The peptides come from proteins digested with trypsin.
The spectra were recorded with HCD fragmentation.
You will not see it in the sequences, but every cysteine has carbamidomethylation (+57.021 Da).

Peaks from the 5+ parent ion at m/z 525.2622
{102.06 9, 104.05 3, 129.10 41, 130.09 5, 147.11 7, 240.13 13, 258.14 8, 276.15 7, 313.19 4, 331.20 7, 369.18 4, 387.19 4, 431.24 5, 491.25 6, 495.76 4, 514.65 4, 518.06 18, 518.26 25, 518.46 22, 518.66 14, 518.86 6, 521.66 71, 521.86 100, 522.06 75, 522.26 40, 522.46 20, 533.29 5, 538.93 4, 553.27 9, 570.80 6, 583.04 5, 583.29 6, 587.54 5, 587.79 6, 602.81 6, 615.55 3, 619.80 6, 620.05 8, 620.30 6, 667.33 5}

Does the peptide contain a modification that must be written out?
The answer is no.

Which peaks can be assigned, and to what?
y1 +K at 147.11, y2 +E at 276.15, y4 +KE at 533.29, y5++ +K at 331.20, y7++ +AE at 431.24, y8++ +E at 495.76, y9++ +D at 553.27, y10++ +V at 602.81, y11++ +E at 667.33, b2 +EK at 258.14, b3 +E at 387.19, y1-H2O at 129.10, y1-NH3 at 130.09, b2-H2O at 240.13, b3-H2O at 369.18, b5-H2O++ at 313.19, b9-H2O++ at 570.80, a1 at 102.06, precursor-H2O^5 at 521.66, precursor-NH3^5 at 521.86, M immonium at 104.05, precursor-NH3^5 isotope at 522.06, precursor-NH3^5 2nd isotope at 522.26, precursor-NH3^5 3rd isotope at 522.46

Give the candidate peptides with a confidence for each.
EKEKKEEEKMEVDEAEKKEEK
Confidence: high, 99%

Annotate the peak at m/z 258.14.
Ion b2 is the peak at m/z 258.14: the first 2 residues (EK), charge 1+.

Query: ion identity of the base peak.
What appears at m/z 521.86 is precursor-NH3^5, namely the whole peptide after loss of ammonia.